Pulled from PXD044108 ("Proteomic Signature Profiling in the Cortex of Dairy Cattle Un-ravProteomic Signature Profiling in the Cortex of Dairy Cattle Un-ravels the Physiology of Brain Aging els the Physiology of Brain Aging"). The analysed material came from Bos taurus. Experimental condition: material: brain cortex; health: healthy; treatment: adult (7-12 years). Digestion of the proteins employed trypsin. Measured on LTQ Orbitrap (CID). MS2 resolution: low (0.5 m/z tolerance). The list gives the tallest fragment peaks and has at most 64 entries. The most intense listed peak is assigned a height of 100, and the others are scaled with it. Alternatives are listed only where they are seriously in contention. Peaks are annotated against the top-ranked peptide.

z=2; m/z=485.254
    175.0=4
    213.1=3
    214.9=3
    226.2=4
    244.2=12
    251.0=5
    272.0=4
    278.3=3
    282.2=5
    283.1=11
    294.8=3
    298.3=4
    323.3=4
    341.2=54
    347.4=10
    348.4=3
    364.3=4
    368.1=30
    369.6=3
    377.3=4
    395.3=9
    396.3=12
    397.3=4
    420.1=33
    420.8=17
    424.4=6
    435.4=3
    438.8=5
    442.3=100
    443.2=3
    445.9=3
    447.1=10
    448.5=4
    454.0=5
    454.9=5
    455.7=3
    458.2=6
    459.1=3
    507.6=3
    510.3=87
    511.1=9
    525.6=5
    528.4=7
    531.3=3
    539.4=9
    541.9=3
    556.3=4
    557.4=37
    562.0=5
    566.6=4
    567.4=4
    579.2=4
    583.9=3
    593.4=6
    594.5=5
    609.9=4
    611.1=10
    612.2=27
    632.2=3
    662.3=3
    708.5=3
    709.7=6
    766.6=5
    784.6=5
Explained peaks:
- 244.2: y2 +PK
- 341.2: y3 +P
- 442.3: y4 +T
- 557.4: y5 +D
- 528.4: b5
- 226.2: y2-18
- 539.4: y5-18
- 282.2: b3-18
- 283.1: b3-17
- 395.3: b4-18
- 396.3: b4-17
- 510.3: b5-18
- 612.2: b6-17
- 397.3: b4-17 iso1
- 443.2: y4 iso1
- 511.1: b5-18 iso1
Likeliest peptide: QGNIDTPPK
Chance of being right: 0.99
Modifications: none
Molecular formula: C41H68N12O15
Explained intensity: 58%
Cleavages seen: 4 of 8
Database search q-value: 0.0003
Source protein: Vesicle amine transport 1 like (VAT1L, F6RA71)
Protein positions: 190-198
Species: Bos taurus
Measured neutral mass: 968.493 Da
Stretches of unproven order: Q1-I4, P8-K9